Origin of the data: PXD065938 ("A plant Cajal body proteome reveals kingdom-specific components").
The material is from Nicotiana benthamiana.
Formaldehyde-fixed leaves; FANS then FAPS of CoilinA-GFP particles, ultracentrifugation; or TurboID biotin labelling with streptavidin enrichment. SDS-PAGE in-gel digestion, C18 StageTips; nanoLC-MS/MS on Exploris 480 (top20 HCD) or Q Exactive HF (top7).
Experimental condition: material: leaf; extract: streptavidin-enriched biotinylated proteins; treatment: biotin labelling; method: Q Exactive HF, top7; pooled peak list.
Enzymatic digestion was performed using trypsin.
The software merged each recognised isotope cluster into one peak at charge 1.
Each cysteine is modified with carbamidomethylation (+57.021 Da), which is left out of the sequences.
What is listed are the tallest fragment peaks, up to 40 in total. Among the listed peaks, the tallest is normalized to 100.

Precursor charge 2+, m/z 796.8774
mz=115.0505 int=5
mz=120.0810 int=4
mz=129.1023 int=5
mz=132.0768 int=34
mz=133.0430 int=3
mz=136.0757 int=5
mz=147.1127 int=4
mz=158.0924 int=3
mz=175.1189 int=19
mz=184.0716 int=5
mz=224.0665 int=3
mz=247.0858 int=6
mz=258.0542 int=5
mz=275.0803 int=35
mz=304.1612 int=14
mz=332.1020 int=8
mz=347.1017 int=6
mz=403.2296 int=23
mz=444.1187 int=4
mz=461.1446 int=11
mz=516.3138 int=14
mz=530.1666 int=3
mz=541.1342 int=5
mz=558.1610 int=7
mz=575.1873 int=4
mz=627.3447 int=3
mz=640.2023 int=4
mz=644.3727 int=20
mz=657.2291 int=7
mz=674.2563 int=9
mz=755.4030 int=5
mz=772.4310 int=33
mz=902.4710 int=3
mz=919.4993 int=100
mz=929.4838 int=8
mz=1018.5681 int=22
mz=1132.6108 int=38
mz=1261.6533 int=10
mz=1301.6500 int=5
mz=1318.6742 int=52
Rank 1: NCGENVFQQIVER
Assignment confidence: 99%
Calculated monoisotopic mass: 1591.7413 Da
Precursor mass error: -0.7 ppm
Share of listed intensity explained: 86%
Bond coverage: 11 of 12
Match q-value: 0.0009
Neutral mass: 1591.740 Da
Peaks accounted for: [(919.4993, "y7"), (1318.6742, "y11"), (1132.6108, "y9"), (275.0803, "b2"), (772.4310, "y6"), (403.2296, "y3"), (1018.5681, "y8"), (644.3727, "y5"), (175.1189, "y1"), (516.3138, "y4"), (304.1612, "y2"), (461.1446, "b4"), (1261.6533, "y10"), (674.2563, "b6"), (332.1020, "b3"), (657.2291, "b6-NH3"), (558.1610, "b5-NH3"), (347.1017, "int CGE"), (247.0858, "a2"), (1301.6500, "y11-NH3"), (258.0542, "b2-NH3"), (755.4030, "y6-NH3"), (120.0810, "F immonium"), (575.1873, "b5"), (444.1187, "b4-NH3"), (133.0430, "C(cam) immonium"), (902.4710, "y7-NH3"), (158.0924, "y1-NH3"), (627.3447, "y5-NH3")]